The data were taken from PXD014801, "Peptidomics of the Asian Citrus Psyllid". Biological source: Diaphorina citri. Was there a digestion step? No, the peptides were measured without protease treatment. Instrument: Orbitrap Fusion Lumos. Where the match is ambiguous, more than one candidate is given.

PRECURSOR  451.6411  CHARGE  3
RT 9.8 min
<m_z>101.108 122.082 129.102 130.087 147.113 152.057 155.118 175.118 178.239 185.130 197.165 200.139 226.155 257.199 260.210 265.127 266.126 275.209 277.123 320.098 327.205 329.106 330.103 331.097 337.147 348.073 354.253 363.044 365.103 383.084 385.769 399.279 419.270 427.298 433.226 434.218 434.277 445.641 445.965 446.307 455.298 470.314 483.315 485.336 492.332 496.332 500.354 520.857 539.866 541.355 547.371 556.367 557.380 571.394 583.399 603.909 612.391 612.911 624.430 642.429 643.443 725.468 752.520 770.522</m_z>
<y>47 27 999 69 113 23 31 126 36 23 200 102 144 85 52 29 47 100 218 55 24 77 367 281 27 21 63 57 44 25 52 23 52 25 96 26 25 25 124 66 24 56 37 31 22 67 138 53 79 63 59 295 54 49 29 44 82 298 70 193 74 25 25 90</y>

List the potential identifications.
KIAAAKKAAPKKK
Confidence in the match: confident, 99%

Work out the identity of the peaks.
y1-H2O 129.102 | y12++ 612.911 | y11++ 556.367 | y6 642.429 | y4 500.354 | precursor-NH3+++ 445.965 | y1 147.113 | y2 275.209 | y7 770.522 | y2-H2O 257.199 | b11++ 539.866 | y1-NH3 130.087 | internal-PKK 354.253 | y10++ 520.857 | y7++ 385.769 | y5 571.394 | a1 101.108 | b12++ 603.909 | y9++ 485.336 | b6 583.399 | precursor-H2O+++ 445.641 | b5 455.298 | internal-IAAA 327.205

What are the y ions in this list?
y1, y2, y4, y5, y6, y7, y9, y10, y11 and y12.

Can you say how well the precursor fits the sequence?
We calculate m/z 451.6415, so the error is -0.9 ppm.